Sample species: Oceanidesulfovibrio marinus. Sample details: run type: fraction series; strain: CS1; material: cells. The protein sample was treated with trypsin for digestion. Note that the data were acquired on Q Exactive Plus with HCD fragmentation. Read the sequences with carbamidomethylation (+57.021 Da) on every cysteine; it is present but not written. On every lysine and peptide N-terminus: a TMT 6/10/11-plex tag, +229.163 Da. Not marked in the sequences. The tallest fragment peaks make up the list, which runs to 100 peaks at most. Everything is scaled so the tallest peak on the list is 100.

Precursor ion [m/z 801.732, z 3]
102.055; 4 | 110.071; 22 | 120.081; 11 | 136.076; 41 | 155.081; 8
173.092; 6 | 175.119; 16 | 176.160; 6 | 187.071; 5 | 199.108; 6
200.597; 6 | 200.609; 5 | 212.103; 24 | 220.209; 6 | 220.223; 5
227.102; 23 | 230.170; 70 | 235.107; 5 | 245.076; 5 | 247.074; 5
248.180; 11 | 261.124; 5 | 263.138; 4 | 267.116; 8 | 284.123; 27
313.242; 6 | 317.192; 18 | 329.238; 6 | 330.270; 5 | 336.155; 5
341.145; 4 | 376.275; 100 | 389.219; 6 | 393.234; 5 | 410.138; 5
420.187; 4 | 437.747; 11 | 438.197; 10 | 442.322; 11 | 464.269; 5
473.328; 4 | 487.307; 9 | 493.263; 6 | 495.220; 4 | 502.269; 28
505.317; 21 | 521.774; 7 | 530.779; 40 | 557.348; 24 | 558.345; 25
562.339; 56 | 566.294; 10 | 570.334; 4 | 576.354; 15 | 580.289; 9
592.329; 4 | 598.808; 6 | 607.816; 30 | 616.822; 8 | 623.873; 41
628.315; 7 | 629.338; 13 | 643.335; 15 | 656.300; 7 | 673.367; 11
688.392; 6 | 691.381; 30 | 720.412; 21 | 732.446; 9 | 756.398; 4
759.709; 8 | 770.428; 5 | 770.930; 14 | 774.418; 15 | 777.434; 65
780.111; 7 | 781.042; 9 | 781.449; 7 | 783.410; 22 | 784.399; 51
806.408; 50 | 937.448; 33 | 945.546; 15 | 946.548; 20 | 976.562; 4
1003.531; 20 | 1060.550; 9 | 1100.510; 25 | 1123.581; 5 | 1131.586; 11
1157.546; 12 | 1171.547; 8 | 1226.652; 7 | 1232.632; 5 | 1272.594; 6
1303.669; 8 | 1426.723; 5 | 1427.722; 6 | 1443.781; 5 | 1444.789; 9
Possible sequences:
- VIDYGPEGATAYMDEGEK: confident
Elemental formula: C100[13C]8H165N21[15N]2O36S; Calculated monoisotopic mass: 2402.1717 Da; Intensity explained: 47%; Bonds covered: 16 of 17; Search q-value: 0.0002; Organism: Oceanidesulfovibrio marinus; Precursor neutral mass: 2402.174 Da
Fragment assignments: 102.055 [imm. E]; 136.076 [imm. Y]; 230.170 [whole tag]; 284.123 [internal GPE]; 329.238 [b1]; 336.155 [internal TAY]; 341.145 [internal GPEG]; 376.275 [y1]; 410.138 [internal YMD]; 442.322 [b2]; 487.307 [y2-H2O]; 505.317 [y2]; 557.348 [b3]; 562.339 [y3]; 673.367 [y4-H2O]; 691.381 [y4]; 720.412 [b4]; 777.434 [b5]; 806.408 [y5]; 937.448 [y6]; 1003.531 [b7]; 1060.550 [b8]; 1100.510 [y7]; 1131.586 [b9]; 1171.547 [y8]; 1232.632 [b10]; 1272.594 [y9]; 1303.669 [b11]